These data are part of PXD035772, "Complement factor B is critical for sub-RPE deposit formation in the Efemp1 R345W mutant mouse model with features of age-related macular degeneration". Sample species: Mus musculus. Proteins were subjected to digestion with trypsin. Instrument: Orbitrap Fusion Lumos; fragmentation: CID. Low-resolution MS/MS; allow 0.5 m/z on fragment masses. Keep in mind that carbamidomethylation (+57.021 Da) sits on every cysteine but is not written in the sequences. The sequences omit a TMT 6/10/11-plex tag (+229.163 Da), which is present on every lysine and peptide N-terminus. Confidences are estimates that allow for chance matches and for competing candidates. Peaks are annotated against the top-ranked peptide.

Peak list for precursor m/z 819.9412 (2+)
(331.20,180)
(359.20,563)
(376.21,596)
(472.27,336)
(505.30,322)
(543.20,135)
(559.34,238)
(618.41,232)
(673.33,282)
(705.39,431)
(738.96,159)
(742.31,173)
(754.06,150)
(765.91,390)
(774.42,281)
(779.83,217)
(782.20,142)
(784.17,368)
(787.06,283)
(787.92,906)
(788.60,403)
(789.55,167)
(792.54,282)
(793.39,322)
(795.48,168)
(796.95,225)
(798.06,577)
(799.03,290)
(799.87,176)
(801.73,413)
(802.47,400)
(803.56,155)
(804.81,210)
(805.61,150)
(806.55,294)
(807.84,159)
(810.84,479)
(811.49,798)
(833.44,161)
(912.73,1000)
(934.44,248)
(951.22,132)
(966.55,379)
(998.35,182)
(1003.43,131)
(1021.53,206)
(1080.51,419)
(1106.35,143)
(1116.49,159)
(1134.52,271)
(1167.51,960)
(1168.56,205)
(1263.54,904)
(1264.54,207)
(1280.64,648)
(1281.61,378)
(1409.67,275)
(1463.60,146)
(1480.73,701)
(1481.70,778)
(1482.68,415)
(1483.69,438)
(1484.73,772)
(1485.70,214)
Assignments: 376.21 [y1] | 505.30 [y2] | 618.41 [y3] | 705.39 [y4] | 806.55 [y5] | 966.55 [y6] | 1080.51 [y7] | 1167.51 [y8] | 1280.64 [y9] | 359.20 [b1] | 472.27 [b2] | 559.34 [b3] | 673.33 [b4] | 833.44 [b5] | 934.44 [b6] | 1021.53 [b7] | 1134.52 [b8] | 1263.54 [b9] | 1003.43 [b7-H2O] | 1116.49 [b8-H2O] | 331.20 [a1] | 810.84 [precursor-H2O++] | 1168.56 [y8 M+1] | 1264.54 [b9 M+1] | 1281.61 [y9 M+1]
Proposed sequence: ELSNCTSLEK (confidence 99%)
Formula: C63[13C]8H121N15[15N]2O24S; Theoretical neutral mass: 1637.8700 Da; Precursor mass error: -1.3 ppm; Backbone bonds with an ion: 9 of 9; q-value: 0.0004